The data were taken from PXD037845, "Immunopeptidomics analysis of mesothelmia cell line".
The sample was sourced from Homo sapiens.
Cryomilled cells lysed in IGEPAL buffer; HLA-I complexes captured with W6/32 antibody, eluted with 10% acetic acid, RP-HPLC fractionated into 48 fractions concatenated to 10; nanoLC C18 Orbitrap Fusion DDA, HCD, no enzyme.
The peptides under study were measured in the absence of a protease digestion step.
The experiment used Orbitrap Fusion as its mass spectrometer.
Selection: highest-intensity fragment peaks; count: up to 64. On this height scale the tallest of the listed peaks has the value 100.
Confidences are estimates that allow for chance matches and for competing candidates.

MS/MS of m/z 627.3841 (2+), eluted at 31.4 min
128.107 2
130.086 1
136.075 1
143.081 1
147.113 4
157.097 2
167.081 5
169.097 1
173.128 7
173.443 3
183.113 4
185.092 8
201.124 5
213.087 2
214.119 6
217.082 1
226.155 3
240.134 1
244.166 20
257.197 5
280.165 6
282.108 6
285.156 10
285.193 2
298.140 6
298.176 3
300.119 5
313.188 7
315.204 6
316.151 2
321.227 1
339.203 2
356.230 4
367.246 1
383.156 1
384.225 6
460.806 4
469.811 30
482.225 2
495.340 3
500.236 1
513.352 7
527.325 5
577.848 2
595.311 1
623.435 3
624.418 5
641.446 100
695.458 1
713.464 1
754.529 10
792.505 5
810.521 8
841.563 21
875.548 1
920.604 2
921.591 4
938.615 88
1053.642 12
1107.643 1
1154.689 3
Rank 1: VTDPSIPIRKK
Est. probability: 0.99
Mods: none
Elemental formula: C56H100N16O16
Calculated mass: 1252.7503 Da
Intensity explained: 79%
Species: Homo sapiens
Observed mass: 1252.754 Da
Stretches of unproven order: P7-K10
Peak annotations: y1-NH3 130.086, y1 147.113, PS-CO internal 157.097, PS-H2O internal 167.081, a2 173.128, b2-H2O 183.113, PS internal 185.092, b2 201.124, DP internal 213.087, TD internal 217.082, y2-H2O 257.197, PSI-H2O internal 280.165, DPS-H2O internal 282.108, b3-H2O 298.140, PSI internal 298.176, DPS internal 300.119, b3 316.151, y5²⁺ 321.227, PIR internal 367.246, y8-H2O²⁺ 460.806, y8²⁺ 469.811, b5-H2O 482.225, PIRK internal 495.340, b5 500.236, y9²⁺ 527.325, y10²⁺ 577.848, b6-H2O 595.311, y5-NH3 624.418, y5 641.446, y6 754.529, y7 841.563, y8-H2O 920.604, y8-NH3 921.591, y8 938.615, y9 1053.642, b10 1107.643, y10 1154.689